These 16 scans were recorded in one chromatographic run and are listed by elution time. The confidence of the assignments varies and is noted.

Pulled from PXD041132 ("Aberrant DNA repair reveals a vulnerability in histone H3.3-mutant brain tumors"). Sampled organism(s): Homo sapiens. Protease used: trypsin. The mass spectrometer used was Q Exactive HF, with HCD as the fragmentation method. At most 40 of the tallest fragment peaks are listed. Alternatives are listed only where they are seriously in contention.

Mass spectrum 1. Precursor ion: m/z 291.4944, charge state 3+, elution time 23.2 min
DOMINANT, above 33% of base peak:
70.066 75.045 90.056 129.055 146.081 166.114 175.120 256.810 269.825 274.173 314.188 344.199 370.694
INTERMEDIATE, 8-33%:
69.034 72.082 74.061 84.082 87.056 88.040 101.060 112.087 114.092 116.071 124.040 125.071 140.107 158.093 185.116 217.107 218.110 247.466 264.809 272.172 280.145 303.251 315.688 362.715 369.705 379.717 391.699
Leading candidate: NAGK[+56.0262]DRR
Confidence: high
Fragment assignments: a1 at 87.056, Imm-D at 88.040, Imm-R-NH3 at 112.087, a2 at 158.093, y2^2 at 166.114, y1 at 175.120, y4^2 at 315.688, y5^2 at 344.199, y6^2 at 379.717

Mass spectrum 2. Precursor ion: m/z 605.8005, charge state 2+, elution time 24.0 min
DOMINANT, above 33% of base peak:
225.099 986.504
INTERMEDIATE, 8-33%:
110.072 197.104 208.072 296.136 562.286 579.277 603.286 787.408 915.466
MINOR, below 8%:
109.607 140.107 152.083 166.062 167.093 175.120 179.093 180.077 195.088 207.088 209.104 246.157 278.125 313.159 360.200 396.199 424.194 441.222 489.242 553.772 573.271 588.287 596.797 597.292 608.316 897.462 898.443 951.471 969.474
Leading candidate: SHAQK[+56.0262]NENAR
Confidence: high
Fragment assignments: Imm-H at 110.072, y1 at 175.120, a2 at 197.104, b2-H2O at 207.088, HA internal at 209.104, b2 at 225.099, y2 at 246.157, b3-H2O at 278.125, b3 at 296.136, y3 at 360.200, a4 at 396.199, b4 at 424.194, y4 at 489.242, y9-NH3^2 at 553.772, y9^2 at 562.286, precursor-H2O^2 at 596.797, precursor-NH3^2 at 597.292, y5 at 603.286, b5 at 608.316, y6 at 787.408, y7-H2O at 897.462, y7-NH3 at 898.443, y7 at 915.466, y8-NH3 at 969.474, y8 at 986.504

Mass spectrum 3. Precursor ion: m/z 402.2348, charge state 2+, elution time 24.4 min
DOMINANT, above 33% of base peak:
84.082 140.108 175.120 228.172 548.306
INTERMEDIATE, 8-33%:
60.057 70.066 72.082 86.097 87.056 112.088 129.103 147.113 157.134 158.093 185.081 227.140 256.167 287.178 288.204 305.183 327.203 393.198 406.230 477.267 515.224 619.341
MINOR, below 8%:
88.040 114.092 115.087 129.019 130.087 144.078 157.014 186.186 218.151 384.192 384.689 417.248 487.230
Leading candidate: K[+56.0262]AAATSAK
Confidence: high
Fragment assignments: Imm-K-NH3 at 84.082, y1-H2O at 129.103, y1-NH3 at 130.087, y1 at 147.113, a1 at 157.134, y2 at 218.151, a2 at 228.172, b2 at 256.167, y3 at 305.183, b3 at 327.203, y4 at 406.230, y5 at 477.267, y6 at 548.306, y7 at 619.341

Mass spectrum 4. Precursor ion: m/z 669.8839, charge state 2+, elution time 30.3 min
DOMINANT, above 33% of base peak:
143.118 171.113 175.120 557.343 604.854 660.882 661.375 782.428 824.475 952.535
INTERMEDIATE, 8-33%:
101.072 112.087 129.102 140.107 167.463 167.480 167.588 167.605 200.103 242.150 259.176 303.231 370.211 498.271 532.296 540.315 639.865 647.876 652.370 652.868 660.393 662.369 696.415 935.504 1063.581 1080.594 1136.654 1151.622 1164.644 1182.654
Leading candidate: GLAQQQRPK[+56.0262]TR
Confidence: high
Fragment assignments: Imm-Q at 101.072, Imm-R-NH3 at 112.087, a2 at 143.118, b2 at 171.113, y1 at 175.120, AQ internal at 200.103, b3 at 242.150, b4 at 370.211, b5 at 498.271, b9^2 at 532.296, y4-NH3 at 540.315, y4 at 557.343, precursor-H2O^2 at 660.882, precursor-NH3^2 at 661.375, y5-NH3 at 696.415, b7 at 782.428, y6-NH3 at 824.475, y7-NH3 at 952.535, b9 at 1063.581, y8-NH3 at 1080.594, a10 at 1136.654, y9-NH3 at 1151.622, b10 at 1164.644

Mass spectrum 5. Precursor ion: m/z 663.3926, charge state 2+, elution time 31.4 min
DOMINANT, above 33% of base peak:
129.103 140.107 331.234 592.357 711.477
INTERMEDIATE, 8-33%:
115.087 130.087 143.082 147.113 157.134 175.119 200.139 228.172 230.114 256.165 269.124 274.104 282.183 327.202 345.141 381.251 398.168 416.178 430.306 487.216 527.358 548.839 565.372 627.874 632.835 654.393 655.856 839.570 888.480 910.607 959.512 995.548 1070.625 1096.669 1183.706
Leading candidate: AASGEAKPK[+56.0262]VK[+56.0262]K
Confidence: high
Fragment assignments: a2 at 115.087, y1-H2O at 129.103, y1-NH3 at 130.087, b2 at 143.082, y1 at 147.113, AK internal at 200.139, b3 at 230.114, b4-H2O at 269.124, SGE internal at 274.104, PK[+56.0262] internal at 282.183, y2 at 331.234, ASGE internal at 345.141, PK[+56.0262]V internal at 381.251, b5-H2O at 398.168, b5 at 416.178, y3 at 430.306, b6 at 487.216, y9^2 at 548.839, PK[+56.0262]VK[+56.0262] internal at 565.372, y10^2 at 592.357, y11^2 at 627.874, precursor-H2O^2 at 654.393, y5 at 711.477, y6 at 839.570, y7 at 910.607, b10 at 995.548, y9 at 1096.669, y10 at 1183.706

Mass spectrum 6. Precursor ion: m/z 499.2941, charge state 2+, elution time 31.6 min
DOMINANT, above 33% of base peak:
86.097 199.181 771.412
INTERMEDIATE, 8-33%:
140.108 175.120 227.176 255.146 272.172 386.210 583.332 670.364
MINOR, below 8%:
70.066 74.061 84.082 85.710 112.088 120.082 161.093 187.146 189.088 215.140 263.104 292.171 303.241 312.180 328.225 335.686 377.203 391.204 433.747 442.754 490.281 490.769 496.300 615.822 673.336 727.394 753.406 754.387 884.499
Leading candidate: LITSSK[+56.0262]HR
Confidence: high
Fragment assignments: Imm-T at 74.061, Imm-L/I at 86.097, Imm-R-NH3 at 112.088, TS-CO internal at 161.093, y1 at 175.120, IT-CO internal at 187.146, TS internal at 189.088, a2 at 199.181, IT internal at 215.140, b2 at 227.176, y4^2 at 292.171, y2 at 312.180, b3 at 328.225, y5^2 at 335.686, y6-H2O^2 at 377.203, y6^2 at 386.210, y7-H2O^2 at 433.747, y7^2 at 442.754, y3 at 496.300, y4 at 583.332, y5 at 670.364, y6-H2O at 753.406, y6-NH3 at 754.387, y6 at 771.412, y7 at 884.499

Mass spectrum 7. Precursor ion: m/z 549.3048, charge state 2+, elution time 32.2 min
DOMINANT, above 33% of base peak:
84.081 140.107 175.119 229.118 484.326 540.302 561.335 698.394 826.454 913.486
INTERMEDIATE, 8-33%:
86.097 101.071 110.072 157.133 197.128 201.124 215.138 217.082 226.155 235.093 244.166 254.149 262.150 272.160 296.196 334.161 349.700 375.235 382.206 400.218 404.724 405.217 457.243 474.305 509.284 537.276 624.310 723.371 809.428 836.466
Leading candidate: [+56.0262]-KSQHSVLSR
Confidence: moderate
Could also be: K[+56.0262]SQHSVLSR - very low
Same sequence; the site is what is uncertain.
Fragment assignments for the first candidate: Imm-K-NH3 at 84.081, Imm-L/I at 86.097, Imm-Q at 101.071, Imm-H at 110.072, a1 at 157.133, y1 at 175.119, LS internal at 201.124, a2 at 244.166, b2-H2O at 254.149, y2 at 262.150, b2 at 272.160, y6^2 at 349.700, y3 at 375.235, b3-H2O at 382.206, b3 at 400.218, y7-H2O^2 at 404.724, y7-NH3^2 at 405.217, y8^2 at 457.243, y4 at 474.305, a4 at 509.284, b4 at 537.276, precursor-H2O^2 at 540.302, y5 at 561.335, b5 at 624.310, y6 at 698.394, b6 at 723.371, y7-NH3 at 809.428, y7 at 826.454, b7 at 836.466, y8 at 913.486

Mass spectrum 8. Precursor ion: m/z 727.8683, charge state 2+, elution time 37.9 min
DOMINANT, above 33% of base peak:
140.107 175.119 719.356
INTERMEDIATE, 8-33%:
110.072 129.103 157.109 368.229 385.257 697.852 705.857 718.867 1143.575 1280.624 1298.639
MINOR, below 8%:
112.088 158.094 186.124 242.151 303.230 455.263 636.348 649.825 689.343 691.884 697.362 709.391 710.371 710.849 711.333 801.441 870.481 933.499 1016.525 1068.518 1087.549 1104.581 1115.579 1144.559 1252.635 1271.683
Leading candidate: RGYYNGTK[+56.0262]FHR
Confidence: moderate
Fragment assignments: Imm-H at 110.072, Imm-R-NH3 at 112.088, y1-H2O at 157.109, y1-NH3 at 158.094, y1 at 175.119, y10^2 at 649.825, b6 at 711.333, precursor-H2O^2 at 718.867, precursor-NH3^2 at 719.356, y6 at 801.441, a9 at 1115.579, b9 at 1143.575, a10 at 1252.635, b10 at 1280.624, y10 at 1298.639

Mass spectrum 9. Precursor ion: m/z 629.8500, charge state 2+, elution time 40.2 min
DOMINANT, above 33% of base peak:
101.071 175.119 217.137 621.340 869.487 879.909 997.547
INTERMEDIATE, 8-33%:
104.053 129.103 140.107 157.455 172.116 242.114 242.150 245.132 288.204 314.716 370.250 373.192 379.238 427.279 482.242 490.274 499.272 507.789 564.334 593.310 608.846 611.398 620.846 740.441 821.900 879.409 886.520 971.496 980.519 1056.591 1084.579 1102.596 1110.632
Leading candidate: MLQEEK[+56.0262]RLR
Confidence: high
Fragment assignments: Imm-Q at 101.071, Imm-M at 104.053, y1 at 175.119, a2 at 217.137, LQ internal at 242.150, b2 at 245.132, y2 at 288.204, y4^2 at 314.716, b3 at 373.192, y5^2 at 379.238, y3-NH3 at 427.279, y7-NH3^2 at 499.272, y7^2 at 507.789, y8^2 at 564.334, y4-NH3 at 611.398, precursor-H2O^2 at 620.846, precursor-NH3^2 at 621.340, y5-NH3 at 740.441, y6-NH3 at 869.487, y6 at 886.520, b7 at 971.496, y7-NH3 at 997.547, a8 at 1056.591, b8 at 1084.579, y8-NH3 at 1110.632

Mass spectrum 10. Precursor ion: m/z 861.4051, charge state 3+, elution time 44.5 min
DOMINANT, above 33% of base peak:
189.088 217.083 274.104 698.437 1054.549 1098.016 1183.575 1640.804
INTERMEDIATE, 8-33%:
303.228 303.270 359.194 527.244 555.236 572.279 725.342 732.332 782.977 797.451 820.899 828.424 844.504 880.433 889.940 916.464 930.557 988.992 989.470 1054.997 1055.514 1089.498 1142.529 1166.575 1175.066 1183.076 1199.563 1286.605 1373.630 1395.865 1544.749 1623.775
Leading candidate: SEGLSMAQHPGLSSGPEK[+56.0262]ERQNEG isolated at M+1
Confidence: low
Fragment assignments: a2 at 189.088, b2 at 217.083, b3 at 274.104, y6 at 732.332, y15^2 at 820.899, y16-H2O^2 at 880.433, y7 at 916.464, y18^2 at 988.992, y20-NH3^2 at 1089.498, y20^2 at 1098.016, y9 at 1142.529, y22^2 at 1183.076, y22^2 13C at 1183.575, y10 at 1199.563, y11 at 1286.605, y12 at 1373.630, y15-NH3 at 1623.775, y15 at 1640.804

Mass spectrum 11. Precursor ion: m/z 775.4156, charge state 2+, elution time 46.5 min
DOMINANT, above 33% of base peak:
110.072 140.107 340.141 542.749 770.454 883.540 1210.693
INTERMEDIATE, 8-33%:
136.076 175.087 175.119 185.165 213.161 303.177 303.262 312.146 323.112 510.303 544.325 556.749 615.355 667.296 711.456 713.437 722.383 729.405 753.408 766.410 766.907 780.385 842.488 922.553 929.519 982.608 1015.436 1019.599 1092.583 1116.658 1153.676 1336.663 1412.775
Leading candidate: LVDEYSLNAGK[+56.0262]QR isolated at M+1
Confidence: high
Fragment assignments: Imm-Y at 136.076, y1 at 175.119, a2 at 185.165, b2 at 213.161, y2 at 303.177, y4 at 544.325, y5 at 615.355, y6 at 729.405, y7 at 842.488, y8 at 929.519, y9 at 1092.583, y11 at 1336.663

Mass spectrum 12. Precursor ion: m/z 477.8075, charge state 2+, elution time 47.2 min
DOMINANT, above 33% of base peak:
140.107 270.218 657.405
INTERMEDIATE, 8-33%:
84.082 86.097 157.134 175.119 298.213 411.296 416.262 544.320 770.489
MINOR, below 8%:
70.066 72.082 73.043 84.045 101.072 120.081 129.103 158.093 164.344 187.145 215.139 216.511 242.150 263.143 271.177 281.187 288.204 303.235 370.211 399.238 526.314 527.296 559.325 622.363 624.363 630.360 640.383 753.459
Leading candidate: K[+56.0262]LLQQIR
Confidence: low
Could also be: K[+56.0262]LIQQLR - low; [+56.0262]-KLLQQIR - very low
Fragment assignments for the first candidate: Imm-Q-NH3 at 84.045, Imm-L/I at 86.097, Imm-Q at 101.072, a1 at 157.134, y1-NH3 at 158.093, y1 at 175.119, LQ internal at 242.150, a2 at 270.218, y2-NH3 at 271.177, b2-NH3 at 281.187, y2 at 288.204, b2 at 298.213, LQQ internal at 370.211, y3-NH3 at 399.238, b3 at 411.296, y3 at 416.262, y4-H2O at 526.314, y4-NH3 at 527.296, y4 at 544.320, y5-NH3 at 640.383, y5 at 657.405, y6-NH3 at 753.459, y6 at 770.489

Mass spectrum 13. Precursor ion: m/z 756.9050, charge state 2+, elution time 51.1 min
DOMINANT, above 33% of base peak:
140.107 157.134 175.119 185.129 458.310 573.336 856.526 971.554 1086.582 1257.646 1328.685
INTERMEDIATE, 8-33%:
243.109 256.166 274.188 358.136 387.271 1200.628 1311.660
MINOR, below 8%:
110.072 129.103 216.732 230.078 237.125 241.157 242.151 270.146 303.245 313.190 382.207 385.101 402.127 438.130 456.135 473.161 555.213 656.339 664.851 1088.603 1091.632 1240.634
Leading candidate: AIAGNDDVK[+56.0262]DAIVR
Confidence: high
Fragment assignments: a2 at 157.134, y1 at 175.119, b2 at 185.129, ND internal at 230.078, IAG internal at 242.151, AGN internal at 243.109, b3 at 256.166, y2 at 274.188, b4 at 313.190, AGND internal at 358.136, y3 at 387.271, GNDD internal at 402.127, y4 at 458.310, y5 at 573.336, y12^2 at 664.851, y7 at 856.526, y8 at 971.554, y9 at 1086.582, y10 at 1200.628, y11 at 1257.646, y12-NH3 at 1311.660, y12 at 1328.685

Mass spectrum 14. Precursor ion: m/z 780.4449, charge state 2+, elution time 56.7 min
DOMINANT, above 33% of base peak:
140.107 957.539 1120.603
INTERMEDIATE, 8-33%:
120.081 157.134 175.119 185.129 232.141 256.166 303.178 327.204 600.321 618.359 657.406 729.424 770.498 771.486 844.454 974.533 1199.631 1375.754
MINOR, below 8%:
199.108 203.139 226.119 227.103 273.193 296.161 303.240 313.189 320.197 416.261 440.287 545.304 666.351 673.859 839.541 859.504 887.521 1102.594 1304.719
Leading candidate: LAAK[+56.0262]YLDK[+56.0262]ELAGR
Confidence: high
Fragment assignments: a2 at 157.134, y1 at 175.119, b2 at 185.129, y2 at 232.141, b3 at 256.166, y3 at 303.178, AAK[+56.0262] internal at 327.204, y4 at 416.261, b4 at 440.287, y5 at 545.304, y6 at 729.424, y7 at 844.454, y8 at 957.539, y9-H2O at 1102.594, y9 at 1120.603, y10 at 1304.719, y11 at 1375.754

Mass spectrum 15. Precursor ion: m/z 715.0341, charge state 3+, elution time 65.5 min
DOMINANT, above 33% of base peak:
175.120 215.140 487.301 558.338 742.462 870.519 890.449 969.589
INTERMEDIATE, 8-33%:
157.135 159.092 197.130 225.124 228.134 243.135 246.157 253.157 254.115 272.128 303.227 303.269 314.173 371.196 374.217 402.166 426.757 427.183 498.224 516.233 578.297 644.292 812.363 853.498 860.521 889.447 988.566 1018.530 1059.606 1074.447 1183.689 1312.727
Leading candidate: EISDAQWEDVVQK[+56.0262]ALQAR isolated at M+1
Confidence: high
Fragment assignments: Imm-W at 159.092, y1 at 175.120, a2 at 215.140, b2-H2O at 225.124, VQ internal at 228.134, b2 at 243.135, y2 at 246.157, DVV internal at 314.173, y3 at 374.217, SDAQ internal at 402.166, b4-H2O at 427.183, y4 at 487.301, b5-H2O at 498.224, b5 at 516.233, y5 at 558.338, b6 at 644.292, y6 at 742.462, b7-H2O at 812.363, y7-NH3 at 853.498, y7 at 870.519, y8 at 969.589, b9 at 1074.447, y10 at 1183.689, y11 at 1312.727

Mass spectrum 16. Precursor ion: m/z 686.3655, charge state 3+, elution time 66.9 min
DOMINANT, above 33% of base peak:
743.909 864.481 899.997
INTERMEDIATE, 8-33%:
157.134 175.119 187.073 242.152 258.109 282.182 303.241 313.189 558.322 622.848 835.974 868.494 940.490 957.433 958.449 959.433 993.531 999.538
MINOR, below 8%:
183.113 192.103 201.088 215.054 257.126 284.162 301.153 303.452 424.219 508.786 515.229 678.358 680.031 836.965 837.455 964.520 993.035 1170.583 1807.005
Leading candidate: AGEAGK[+56.0262]LEEVMQELRALR isolated at M+1
Confidence: high
Fragment assignments: y1 at 175.119, GE internal at 187.073, EA internal at 201.088, GK[+56.0262] internal at 242.152, b3 at 258.109, AGK[+56.0262] internal at 313.189, y8^2 at 508.786, y9^2 at 558.322, y10^2 at 622.848, y11-H2O^2 at 678.358, precursor-H2O^3 at 680.031, y12^2 at 743.909, y13^2 at 835.974, y14^2 at 864.481, y7-NH3 at 868.494, y15^2 at 899.997, y16^2 at 964.520, y17^2 at 993.035, y17^2 13C at 993.531, y8-NH3 at 999.538